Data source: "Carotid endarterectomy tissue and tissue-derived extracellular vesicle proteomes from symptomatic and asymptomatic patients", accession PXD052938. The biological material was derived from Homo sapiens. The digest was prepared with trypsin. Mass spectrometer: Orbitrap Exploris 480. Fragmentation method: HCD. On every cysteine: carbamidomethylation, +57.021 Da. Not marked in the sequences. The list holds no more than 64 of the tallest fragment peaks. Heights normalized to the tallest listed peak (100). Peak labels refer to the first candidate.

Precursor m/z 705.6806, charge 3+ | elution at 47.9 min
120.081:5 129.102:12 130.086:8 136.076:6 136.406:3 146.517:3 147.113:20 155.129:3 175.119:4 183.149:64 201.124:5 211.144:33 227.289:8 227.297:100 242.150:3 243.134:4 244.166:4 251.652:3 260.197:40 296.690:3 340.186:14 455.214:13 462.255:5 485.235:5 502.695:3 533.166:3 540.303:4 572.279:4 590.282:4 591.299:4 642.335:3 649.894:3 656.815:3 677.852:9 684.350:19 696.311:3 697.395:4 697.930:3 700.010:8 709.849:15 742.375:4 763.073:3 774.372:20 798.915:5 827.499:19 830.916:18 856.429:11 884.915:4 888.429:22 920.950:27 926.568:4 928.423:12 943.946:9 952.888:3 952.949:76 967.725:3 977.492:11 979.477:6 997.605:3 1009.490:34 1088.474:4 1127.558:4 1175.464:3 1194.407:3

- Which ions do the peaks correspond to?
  {"147.113": "y1 +K", "260.197": "y2 +L", "462.255": "y4 +SD", "591.299": "y5 +E", "979.477": "y8 +M(ox)QL", "709.849": "y12++", "774.372": "y13++ +E", "830.916": "y14++ +I", "888.429": "y15++ +D", "952.949": "y16++ +E", "1009.490": "y17++ +L", "211.144": "b2 +PL", "340.186": "b3 +E", "455.214": "b4 +D", "928.423": "b16++", "129.102": "y1-H2O", "130.086": "y1-NH3", "1127.558": "y10-CH4SO", "677.852": "y12-CH4SO++", "742.375": "y13-CH4SO++", "798.915": "y14-CH4SO++", "856.429": "y15-CH4SO++", "920.950": "y16-CH4SO++", "943.946": "y16-H2O++", "977.492": "y17-CH4SO++", "183.149": "a2", "684.350": "prec-CH4SO+++", "700.010": "prec-NH3+++", "242.150": "int QL", "243.134": "int LE"}

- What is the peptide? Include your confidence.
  {"PLEDIEARPDM(ox)QLESDLK": "confident"}

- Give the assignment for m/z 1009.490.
  The peak at m/z 1009.490 belongs to y17++, i.e. the last 17 residues (LEDIEARPDMQLESDLK), charge 2+.

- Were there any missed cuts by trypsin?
  No.

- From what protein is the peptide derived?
  Supervillin (SVIL, O95425), residues 1249 to 1266.